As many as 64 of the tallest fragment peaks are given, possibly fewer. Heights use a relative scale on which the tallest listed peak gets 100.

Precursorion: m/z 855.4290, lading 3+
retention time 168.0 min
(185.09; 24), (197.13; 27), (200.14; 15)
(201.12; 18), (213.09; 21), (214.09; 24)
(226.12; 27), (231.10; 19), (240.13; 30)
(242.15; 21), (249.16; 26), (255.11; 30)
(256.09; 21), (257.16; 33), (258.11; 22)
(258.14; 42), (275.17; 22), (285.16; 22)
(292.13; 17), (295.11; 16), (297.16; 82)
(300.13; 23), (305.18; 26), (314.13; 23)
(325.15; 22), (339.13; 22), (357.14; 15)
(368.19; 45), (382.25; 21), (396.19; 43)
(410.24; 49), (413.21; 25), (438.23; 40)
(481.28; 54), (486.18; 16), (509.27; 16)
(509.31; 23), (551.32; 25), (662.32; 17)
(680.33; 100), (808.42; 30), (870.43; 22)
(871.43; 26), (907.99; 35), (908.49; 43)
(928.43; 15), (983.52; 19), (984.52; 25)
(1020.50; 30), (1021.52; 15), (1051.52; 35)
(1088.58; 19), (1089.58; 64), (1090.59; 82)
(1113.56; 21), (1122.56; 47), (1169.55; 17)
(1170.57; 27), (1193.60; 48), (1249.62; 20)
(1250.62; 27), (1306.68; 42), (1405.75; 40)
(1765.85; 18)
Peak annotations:
ion	m/z
y2 +QK	275.17
y3 +Y	438.23
y4 +L	551.32
y7 +GFD	870.43
y8 +I	983.52
y10 +HE	1249.62
b4	300.13
b5 +L	413.21
y2-H2O	257.16
y2-NH3	258.14
b5-NH3	396.19
b6-NH3	509.27
y10 isotope	1250.62
ID: GAGNLLGAEQSGFIHEIGFDLYQK
Estimated confidence: highly likely
Not ruled out: none
Molecular formula: C116H174N30O36; Monoisotopic mass: 2563.2707 Da; Mass error: -2.2 ppm; Share of listed intensity explained: 19%; Bonds covered: 8 of 23; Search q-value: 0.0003; Protein's organism: Chlorobaculum tepidum; Order not fixed by the main ion series: G1-N4, L6-I14, H15-E16, G18-D20, Q23-K24

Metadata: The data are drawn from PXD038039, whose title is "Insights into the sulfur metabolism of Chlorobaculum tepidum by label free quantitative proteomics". The sample originates from Chlorobaculum tepidum TLS. The sample: material: whole cell lysate; time: 20 hours post incubation. Cleaved with trypsin. Ion dissociation was performed by HCD.